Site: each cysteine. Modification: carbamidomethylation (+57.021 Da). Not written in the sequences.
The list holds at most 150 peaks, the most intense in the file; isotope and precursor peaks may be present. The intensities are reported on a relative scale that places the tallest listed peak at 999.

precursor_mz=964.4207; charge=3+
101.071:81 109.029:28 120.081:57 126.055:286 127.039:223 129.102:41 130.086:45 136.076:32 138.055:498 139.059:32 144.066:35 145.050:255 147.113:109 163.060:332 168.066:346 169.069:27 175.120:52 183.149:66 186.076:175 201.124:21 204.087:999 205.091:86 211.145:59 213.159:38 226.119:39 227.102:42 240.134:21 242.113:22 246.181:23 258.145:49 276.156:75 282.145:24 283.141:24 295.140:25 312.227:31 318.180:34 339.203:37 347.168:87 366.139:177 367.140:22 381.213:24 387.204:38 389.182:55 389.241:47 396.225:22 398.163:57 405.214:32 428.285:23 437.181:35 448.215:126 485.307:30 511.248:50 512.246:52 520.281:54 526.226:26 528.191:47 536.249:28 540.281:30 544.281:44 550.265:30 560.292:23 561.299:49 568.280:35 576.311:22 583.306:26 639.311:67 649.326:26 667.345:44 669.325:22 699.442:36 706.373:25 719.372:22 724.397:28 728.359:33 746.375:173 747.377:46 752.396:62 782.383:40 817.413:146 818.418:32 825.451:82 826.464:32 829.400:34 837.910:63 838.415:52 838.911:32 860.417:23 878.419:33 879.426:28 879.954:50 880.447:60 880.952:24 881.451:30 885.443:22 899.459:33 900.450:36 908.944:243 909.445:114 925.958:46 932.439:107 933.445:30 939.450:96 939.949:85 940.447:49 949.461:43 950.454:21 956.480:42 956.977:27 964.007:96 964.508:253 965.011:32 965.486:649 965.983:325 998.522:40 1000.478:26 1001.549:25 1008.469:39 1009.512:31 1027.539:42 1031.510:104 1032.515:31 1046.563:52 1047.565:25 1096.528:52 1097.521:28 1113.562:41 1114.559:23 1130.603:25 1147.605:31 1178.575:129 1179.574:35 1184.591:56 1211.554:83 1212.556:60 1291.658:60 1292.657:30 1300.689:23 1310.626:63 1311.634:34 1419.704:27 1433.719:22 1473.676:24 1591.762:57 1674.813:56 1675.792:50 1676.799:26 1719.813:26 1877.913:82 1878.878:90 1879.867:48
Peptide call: FGLSYVDFAN[Glycan:HexNAc2Hex5]ITGDR
P(correct): 90%
Monoisotopic mass: 2890.2278 Da
Precursor mass error: +4.3 ppm
Intensity explained: 38%
Fragment ions:
- imm(F), 120.081
- imm(Y), 136.076
- HexNAc fragment, 138.055
- HexNAc fragment M+1, 139.059
- HexNAc fragment, 144.066
- HexNAc-2H2O, 168.066
- HexNAc-2H2O M+1, 169.069
- y1, 175.120
- HexNAc-H2O, 186.076
- internal-LS, 201.124
- HexNAc, 204.087
- HexNAc M+1, 205.091
- internal-GLS-H2O, 240.134
- internal-GLS, 258.145
- b3, 318.180
- y3, 347.168
- HexHexNAc, 366.139
- HexHexNAc M+1, 367.140
- b4-H2O, 387.204
- b4, 405.214
- y4, 448.215
- Hex2HexNAc, 528.191
- a5, 540.281
- y5-NH3, 544.281
- b5-H2O, 550.265
- y5, 561.299
- b5, 568.280
- b6-H2O, 649.326
- b6, 667.345
- y7-H2O, 728.359
- y7, 746.375
- y7 M+1, 747.377
- b7, 782.383
- Y0(2+), 837.910
- Y0(2+) M+1, 838.415
- Y0(2+) M+2, 838.911
- Y1(2+), 939.450
- Y1(2+) M+1, 939.949
- Y1(2+) M+2, 940.447
- b9, 1000.478
- y9, 1008.469
- b12-H2O, 1310.626
- b12-H2O M+1, 1311.634
- Y0, 1674.813
- Y1, 1877.913

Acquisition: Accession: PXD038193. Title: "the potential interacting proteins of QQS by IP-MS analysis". In terms of species, the sample is from Arabidopsis thaliana. Experimental condition: material: anthers; time: flower stage 12-15; genotype: QQS overexpression (35S:QQS-Flag); extract: anti-FLAG immunoprecipitation. Digest: trypsin. Instrument: LTQ, HCD.